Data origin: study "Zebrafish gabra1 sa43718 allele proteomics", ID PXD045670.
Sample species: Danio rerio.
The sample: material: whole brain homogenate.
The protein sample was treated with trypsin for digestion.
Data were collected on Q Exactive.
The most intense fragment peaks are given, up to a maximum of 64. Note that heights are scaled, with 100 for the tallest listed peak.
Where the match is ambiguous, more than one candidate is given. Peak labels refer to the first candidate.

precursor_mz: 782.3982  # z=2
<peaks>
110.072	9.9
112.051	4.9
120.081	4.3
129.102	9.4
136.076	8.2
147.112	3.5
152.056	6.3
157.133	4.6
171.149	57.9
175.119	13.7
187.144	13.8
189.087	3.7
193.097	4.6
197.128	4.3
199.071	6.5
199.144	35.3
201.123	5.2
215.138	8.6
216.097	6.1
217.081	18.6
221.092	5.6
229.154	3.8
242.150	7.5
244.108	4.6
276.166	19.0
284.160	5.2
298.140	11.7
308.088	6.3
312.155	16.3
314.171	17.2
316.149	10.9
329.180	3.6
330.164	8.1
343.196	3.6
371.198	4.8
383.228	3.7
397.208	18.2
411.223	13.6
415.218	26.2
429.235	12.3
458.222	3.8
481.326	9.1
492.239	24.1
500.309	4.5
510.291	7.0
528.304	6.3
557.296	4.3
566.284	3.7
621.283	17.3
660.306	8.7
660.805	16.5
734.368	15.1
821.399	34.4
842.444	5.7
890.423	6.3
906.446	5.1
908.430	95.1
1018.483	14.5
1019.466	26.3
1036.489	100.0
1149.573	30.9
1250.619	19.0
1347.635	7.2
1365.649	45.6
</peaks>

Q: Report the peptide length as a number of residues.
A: Its length is 14 residues.

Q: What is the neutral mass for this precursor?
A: Applying (m/z − 1.00728) × 2 yields 1562.782 Da.

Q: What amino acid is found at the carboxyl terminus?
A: Arginine, R.

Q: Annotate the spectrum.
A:
a2 171.15
y1 175.12
internal TL-CO 187.14
internal DT-CO 189.09
internal TL-H2O 197.13
internal DT-H2O 199.07
b2 199.14
internal SL 201.12
internal TL 215.14
internal QS 216.10
internal DT 217.08
internal LQ 242.15
y2 276.17
internal VDT-H2O 298.14
internal DTL-H2O 312.16
b3 314.17
internal VDT 316.15
internal LQS 329.18
internal DTL 330.16
internal TLQ 343.20
b4-H2O 397.21
b4 415.22
internal VDTL 429.24
internal DTLQ 458.22
y4 492.24
a5 500.31
b5-H2O 510.29
b5 528.30
y10-H2O^2 566.28
y5 621.28
y6 734.37
y7 821.40
y8-H2O 890.42
y8 908.43
y9-H2O 1018.48
y9-NH3 1019.47
y9 1036.49
y10 1149.57
y11 1250.62
y12-H2O 1347.64
y12 1365.65

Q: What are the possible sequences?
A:
#1 VVDTLQSSLESETR, confident, 99%

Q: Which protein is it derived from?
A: Slow myosin heavy chain 2 (smyhc2, B6IDE1), residues 1596 to 1609; the same sequence is also encoded elsewhere (other genes: 1).

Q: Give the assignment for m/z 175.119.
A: Identity of m/z 175.119: y1 - the last residue (R), charge 1+.

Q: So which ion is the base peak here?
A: The m/z 1036.489 peak is y9, meaning the last 9 residues (QSSLESETR), charge 1+.